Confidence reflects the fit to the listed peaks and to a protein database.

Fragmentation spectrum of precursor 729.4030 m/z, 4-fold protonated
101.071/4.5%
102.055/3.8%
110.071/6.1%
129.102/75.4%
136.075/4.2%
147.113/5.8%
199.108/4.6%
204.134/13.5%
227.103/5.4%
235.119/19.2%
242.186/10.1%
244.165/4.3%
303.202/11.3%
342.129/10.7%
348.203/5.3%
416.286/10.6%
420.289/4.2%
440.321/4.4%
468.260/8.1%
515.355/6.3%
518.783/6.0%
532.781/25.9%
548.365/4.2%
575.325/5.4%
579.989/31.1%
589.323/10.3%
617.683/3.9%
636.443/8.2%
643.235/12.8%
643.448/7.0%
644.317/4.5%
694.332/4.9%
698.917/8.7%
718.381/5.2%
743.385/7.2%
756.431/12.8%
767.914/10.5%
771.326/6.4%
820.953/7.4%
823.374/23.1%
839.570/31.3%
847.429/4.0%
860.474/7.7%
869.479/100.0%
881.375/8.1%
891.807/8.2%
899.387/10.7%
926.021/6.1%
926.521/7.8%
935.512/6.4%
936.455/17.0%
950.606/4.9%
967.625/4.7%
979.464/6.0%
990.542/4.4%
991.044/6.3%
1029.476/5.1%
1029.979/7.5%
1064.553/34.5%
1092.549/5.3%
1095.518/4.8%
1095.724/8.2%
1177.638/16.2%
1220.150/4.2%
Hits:
#1 IKPHLMSQELPEDWDKQPVKVLVGK (confident, 99%)
Elemental formula: C133H216N34O37S
Theoretical neutral mass: 2913.5786 Da
Protein: Protein disulfide-isomerase (P4HB, P07237)
Organism: Homo sapiens
Precursor neutral mass: 2913.583 Da
Annotated peaks: 101.071 -> imm. Q, 102.055 -> imm. E, 110.071 -> imm. H, 129.102 -> y1-H2O, 147.113 -> y1, 199.108 -> internal PE-CO, 204.134 -> y2, 227.103 -> internal PE, 235.119 -> internal PH, 242.186 -> b2, 303.202 -> y3, 342.129 -> internal PED, 348.203 -> internal PHL, 416.286 -> y4, 420.289 -> y8^2, 440.321 -> internal VKVL, 468.260 -> b8^2, 515.355 -> y5, 532.781 -> b9^2, 548.365 -> y10^2, 579.989 -> y15^3, 589.323 -> b10^2, 617.683 -> y16^3, 636.443 -> internal PVKVLV, 643.235 -> internal PEDWD, 643.448 -> y6, 694.332 -> internal PHLMSQ, 698.917 -> y12^2, 756.431 -> y13^2, 771.326 -> internal PEDWDK, 820.953 -> y14^2, 839.570 -> y8, 860.474 -> y15-H2O^2, 869.479 -> y15^2, 891.807 -> y23^3, 926.021 -> y16^2, 926.521 -> y16^2+i, 935.512 -> b8, 950.606 -> y9-NH3, 967.625 -> y9, 990.542 -> y17^2, 991.044 -> y17^2+i, 1064.553 -> b9, 1095.724 -> y10, 1177.638 -> b10, 1220.150 -> y21^2

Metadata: Species of origin: Homo sapiens. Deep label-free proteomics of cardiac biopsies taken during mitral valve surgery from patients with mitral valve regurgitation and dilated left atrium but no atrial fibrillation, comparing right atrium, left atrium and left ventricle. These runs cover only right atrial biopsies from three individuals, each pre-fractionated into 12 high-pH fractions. Experimental condition: material: right atrium biopsy; clinical group: mitral valve regurgitation; fraction: 5. Protease for the digest: trypsin. The instrument in this experiment was Q Exactive; ions were fragmented by HCD.